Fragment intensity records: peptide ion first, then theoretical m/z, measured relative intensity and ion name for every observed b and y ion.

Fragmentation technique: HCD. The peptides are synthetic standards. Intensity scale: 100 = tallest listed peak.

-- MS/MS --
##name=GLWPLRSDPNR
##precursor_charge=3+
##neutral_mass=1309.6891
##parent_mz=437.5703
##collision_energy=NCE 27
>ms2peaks
171.113; I=5 b2
175.119; I=5 y1
193.611; I=1 y3^2
357.192; I=2 b3
372.691; I=1 y6^2
386.215; I=43 y3
429.233; I=3 y7^2
477.759; I=100 y8^2
501.242; I=1 y4
570.799; I=56 y9^2
588.274; I=1 y5
627.341; I=1 y10^2

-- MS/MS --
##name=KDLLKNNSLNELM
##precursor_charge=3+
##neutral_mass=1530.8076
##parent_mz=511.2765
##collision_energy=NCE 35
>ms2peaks
150.058; I=100 y1
244.129; I=15 b2
263.142; I=10 y2
357.213; I=13 b3
413.743; I=1 b7^2
457.259; I=5 b8^2
470.297; I=20 b4
513.801; I=4 b9^2
570.822; I=17 b10^2
598.392; I=4 b5
635.344; I=21 b11^2
691.886; I=1 b12^2
712.435; I=1 b6
826.478; I=2 b7
1026.594; I=4 b9
1140.637; I=2 b10
1269.680; I=1 b11

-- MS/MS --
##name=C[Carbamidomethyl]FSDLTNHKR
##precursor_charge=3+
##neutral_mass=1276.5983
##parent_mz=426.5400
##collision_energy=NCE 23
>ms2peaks
175.119; I=13 y1
220.640; I=2 y3^2
303.214; I=2 y2
308.106; I=9 b2
328.185; I=3 y5^2
384.727; I=18 y6^2
442.241; I=11 y7^2
485.757; I=100 y8^2
554.316; I=3 y4
559.291; I=21 y9^2
655.363; I=3 y5

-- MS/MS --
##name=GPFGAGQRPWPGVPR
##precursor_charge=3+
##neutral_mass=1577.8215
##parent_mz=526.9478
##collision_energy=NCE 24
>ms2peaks
155.081; I=20 b2
263.161; I=4 y5^2
272.172; I=1 y2
302.150; I=9 b3
359.171; I=4 b4
386.198; I=2 b8^2
428.262; I=1 y4
430.208; I=5 b5
482.777; I=3 y8^2
525.314; I=8 y5
546.807; I=4 y9^2
575.317; I=32 y10^2
610.836; I=23 y11^2
639.347; I=100 y12^2
712.881; I=73 y13^2
808.446; I=2 y7
1054.522; I=1 b10

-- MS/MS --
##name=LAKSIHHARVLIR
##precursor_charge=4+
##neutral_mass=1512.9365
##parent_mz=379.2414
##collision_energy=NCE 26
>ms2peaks
175.119; I=6 y1
185.128; I=8 b2
201.147; I=1 y3^2
288.203; I=1 y2
288.856; I=20 y7^3
313.223; I=1 b3
325.703; I=3 b6^2
328.732; I=1 y5^2
334.542; I=9 y8^3
338.870; I=1 b9^3
364.250; I=13 y6^2
372.237; I=2 y9^3
394.232; I=1 b7^2
400.255; I=2 b4
401.247; I=16 y10^3
409.588; I=1 b11^3
432.780; I=46 y7^2
443.946; I=68 y11^3
467.625; I=100 y12^3
500.355; I=1 y4
501.309; I=27 y8^2
513.340; I=1 b5
557.336; I=1 b10^2
557.851; I=16 y9^2
601.367; I=96 y10^2
613.878; I=1 b11^2
650.398; I=2 b6
665.415; I=2 y11^2

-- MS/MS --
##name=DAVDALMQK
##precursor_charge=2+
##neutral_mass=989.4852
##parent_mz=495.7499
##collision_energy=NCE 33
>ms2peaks
147.113; I=35 y1
187.071; I=80 b2
275.171; I=28 y2
286.140; I=16 b3
401.167; I=4 b4
406.212; I=43 y3
472.204; I=4 b5
519.296; I=20 y4
590.333; I=37 y5
705.360; I=100 y6
804.428; I=41 y7